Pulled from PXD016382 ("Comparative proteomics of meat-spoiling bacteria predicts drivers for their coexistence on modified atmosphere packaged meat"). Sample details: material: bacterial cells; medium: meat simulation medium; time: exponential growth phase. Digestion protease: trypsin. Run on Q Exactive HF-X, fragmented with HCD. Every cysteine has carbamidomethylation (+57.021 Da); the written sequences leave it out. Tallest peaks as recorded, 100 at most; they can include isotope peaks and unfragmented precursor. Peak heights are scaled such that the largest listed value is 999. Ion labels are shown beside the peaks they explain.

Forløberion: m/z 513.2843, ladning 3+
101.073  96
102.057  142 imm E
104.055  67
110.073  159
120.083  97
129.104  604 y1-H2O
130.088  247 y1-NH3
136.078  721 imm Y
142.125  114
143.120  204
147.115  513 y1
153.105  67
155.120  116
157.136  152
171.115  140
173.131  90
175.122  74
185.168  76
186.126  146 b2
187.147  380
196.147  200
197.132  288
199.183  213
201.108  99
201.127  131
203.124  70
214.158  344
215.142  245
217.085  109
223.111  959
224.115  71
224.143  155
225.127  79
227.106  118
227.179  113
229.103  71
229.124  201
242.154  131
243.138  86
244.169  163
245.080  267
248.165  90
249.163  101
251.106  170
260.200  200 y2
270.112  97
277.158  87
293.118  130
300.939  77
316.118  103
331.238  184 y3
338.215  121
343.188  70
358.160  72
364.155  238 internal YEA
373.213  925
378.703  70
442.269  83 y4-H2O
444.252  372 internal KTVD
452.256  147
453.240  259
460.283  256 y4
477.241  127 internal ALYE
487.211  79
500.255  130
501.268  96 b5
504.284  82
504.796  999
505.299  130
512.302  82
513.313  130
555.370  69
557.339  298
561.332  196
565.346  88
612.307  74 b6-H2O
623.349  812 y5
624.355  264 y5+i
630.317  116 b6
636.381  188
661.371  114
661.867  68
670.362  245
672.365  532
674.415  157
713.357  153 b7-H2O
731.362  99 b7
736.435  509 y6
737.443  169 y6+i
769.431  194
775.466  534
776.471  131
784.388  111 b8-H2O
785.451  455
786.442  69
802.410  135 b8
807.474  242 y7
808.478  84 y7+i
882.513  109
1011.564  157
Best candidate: GKTVDETALYEALK - 99%
PTMs: none; Elemental formula: C68H112N16O24; Calculated mass: 1536.8035 Da; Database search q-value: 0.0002; Neutral mass: 1536.831 Da
Likely co-fragmented peptide: VADEIEIVGIHDTK/3 at m/z 513.61, with b2 171.115, y2 248.165, y4 500.255, y6 670.362, y7 769.431, y8 882.513, y9 1011.564